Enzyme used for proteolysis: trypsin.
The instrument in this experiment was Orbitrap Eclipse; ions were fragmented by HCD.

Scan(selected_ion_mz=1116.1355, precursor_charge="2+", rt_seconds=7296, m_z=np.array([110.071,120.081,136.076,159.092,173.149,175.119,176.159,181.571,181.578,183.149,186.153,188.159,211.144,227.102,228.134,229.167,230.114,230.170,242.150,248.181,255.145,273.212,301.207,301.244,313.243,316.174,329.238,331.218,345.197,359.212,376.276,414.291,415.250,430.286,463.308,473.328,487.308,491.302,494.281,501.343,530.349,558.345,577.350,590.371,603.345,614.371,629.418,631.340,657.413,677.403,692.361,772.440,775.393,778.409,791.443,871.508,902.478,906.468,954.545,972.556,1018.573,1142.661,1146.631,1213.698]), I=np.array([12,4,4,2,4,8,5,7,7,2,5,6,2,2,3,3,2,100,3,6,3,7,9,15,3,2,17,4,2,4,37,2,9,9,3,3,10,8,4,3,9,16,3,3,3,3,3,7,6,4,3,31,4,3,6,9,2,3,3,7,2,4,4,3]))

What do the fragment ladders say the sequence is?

The precursor appears at m/z 1116.1355 with charge 2+; its neutral mass is 2230.256 Da.

y ladder from the C-terminus, baseline water + proton = 19.018:
y1 376.276: +357.258 = K(+229.16)
y2 491.302: +115.026 = D
y3 590.371: +99.069 = V
y4 677.403: +87.032 = S
y5 791.443: +114.040 = N
y7 1018.573: +227.130 = tentatively A + R, or L/I + N, or Q + V, order unknown
y? 1146.631: +128.058 = tentatively Q, or A + G, order unknown
The whole peptide (MH+) lies 1084.63 above the last y ion, matching an unresolved gap

b ladder, starting at 1.007 for a proton, read from the N-terminus:
b1 329.238: +328.231 = V with the terminal +229.16
b2 430.286: +101.048 = T
b3 487.308: +57.022 = G
b4 558.345: +71.037 = A
b5 657.413: +99.068 = V
b6 772.440: +115.027 = D
b7 871.508: +99.068 = V
b8 972.556: +101.048 = T
b10 1142.661: +170.105 = tentatively A + V, or G + L/I, order unknown
b11 1213.698: +71.037 = A

From b 972.556, y 1146.631 and the neutral mass: 113.08 = L/I
From b 1142.661, y 1146.631 and the neutral mass: 57.02 = G

These singly charged ions give only part of the sequence: [+229.1629]-VTGAVDVTLGA{227.130}NSVDK[+229.1629]. Mass does not tell L from I, so L stands for either.

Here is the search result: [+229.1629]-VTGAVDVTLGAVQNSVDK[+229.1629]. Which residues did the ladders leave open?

VQ accounts for the 227.130 gap (calc. 227.127).
The whole peptide comes to 2230.257 Da, against 2230.256 measured.

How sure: 0.99
Identified fragments: {"376.276": "y1", "491.302": "y2", "590.371": "y3", "677.403": "y4", "791.443": "y5", "1018.573": "y7", "1146.631": "y9", "329.238": "b1", "430.286": "b2", "487.308": "b3", "558.345": "b4", "657.413": "b5", "772.440": "b6", "871.508": "b7", "972.556": "b8", "1142.661": "b10", "1213.698": "b11", "902.478": "y6-17", "954.545": "b8-18", "301.244": "a1", "530.349": "a4", "629.418": "a5", "228.134": "int VQ", "230.114": "int TGA", "242.150": "int LGA", "230.170": "whole tag"}